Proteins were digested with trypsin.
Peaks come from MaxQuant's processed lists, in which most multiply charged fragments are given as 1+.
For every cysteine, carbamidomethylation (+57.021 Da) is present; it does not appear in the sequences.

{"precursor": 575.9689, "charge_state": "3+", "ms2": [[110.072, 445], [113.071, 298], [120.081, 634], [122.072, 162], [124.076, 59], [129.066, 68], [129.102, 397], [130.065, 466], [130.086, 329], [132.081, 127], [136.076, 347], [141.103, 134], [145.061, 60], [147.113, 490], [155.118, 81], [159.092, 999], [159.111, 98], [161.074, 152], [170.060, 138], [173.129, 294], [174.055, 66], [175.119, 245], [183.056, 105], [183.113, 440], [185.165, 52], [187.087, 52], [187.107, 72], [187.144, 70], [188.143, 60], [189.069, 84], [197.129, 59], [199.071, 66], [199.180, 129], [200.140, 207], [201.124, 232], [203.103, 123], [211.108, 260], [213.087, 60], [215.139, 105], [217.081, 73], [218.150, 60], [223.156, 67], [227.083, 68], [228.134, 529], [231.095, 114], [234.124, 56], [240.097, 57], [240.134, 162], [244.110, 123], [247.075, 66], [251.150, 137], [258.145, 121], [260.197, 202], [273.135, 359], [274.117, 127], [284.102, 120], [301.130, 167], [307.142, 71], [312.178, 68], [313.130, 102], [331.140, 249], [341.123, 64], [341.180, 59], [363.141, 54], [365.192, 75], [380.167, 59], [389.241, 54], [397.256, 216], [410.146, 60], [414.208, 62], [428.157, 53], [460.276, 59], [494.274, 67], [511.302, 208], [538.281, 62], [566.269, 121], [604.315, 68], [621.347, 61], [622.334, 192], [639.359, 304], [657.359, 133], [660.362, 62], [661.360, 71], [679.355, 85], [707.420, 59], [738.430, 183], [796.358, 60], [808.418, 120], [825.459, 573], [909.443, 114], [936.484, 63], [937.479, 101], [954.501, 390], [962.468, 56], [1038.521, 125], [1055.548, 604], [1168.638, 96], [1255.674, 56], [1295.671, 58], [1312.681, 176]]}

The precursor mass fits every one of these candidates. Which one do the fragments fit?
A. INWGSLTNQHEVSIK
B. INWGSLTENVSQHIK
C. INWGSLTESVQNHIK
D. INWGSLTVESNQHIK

C, which is INWGSLTESVQNHIK.

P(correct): 0.99
Fragment annotation: 147.113 (y1), 260.197 (y2), 397.256 (y3), 511.302 (y4), 639.359 (y5), 738.430 (y6), 825.459 (y7), 954.501 (y8), 1055.548 (y9), 1168.638 (y10), 1255.674 (y11), 1312.681 (y12), 228.134 (b2), 129.102 (y1-H2O), 130.086 (y1-NH3), 494.274 (y4-NH3), 622.334 (y5-NH3), 936.484 (y8-H2O), 937.479 (y8-NH3), 1038.521 (y9-NH3), 1295.671 (y12-NH3), 211.108 (b2-NH3), 200.140 (a2), 145.061 (GS internal), 159.111 (SV-CO internal), 173.129 (SL-CO internal), 183.113 (SL-H2O internal), 187.107 (SV internal), 187.144 (LT-CO internal), 197.129 (LT-H2O internal), 199.071 (ES-H2O internal), 201.124 (SL internal), 215.139 (LT internal), 217.081 (ES internal), 223.156 (HI-CO internal), 240.134 (GSL-H2O internal), 244.110 (WG internal), 251.150 (HI internal), 258.145 (GSL internal), 273.135 (NW-CO internal), 301.130 (NW internal), 313.130 (WGS-H2O internal), 331.140 (WGS internal), 365.192 (NHI internal), 380.167 (QNH internal), 110.072 (immonium H), 159.092 (immonium W)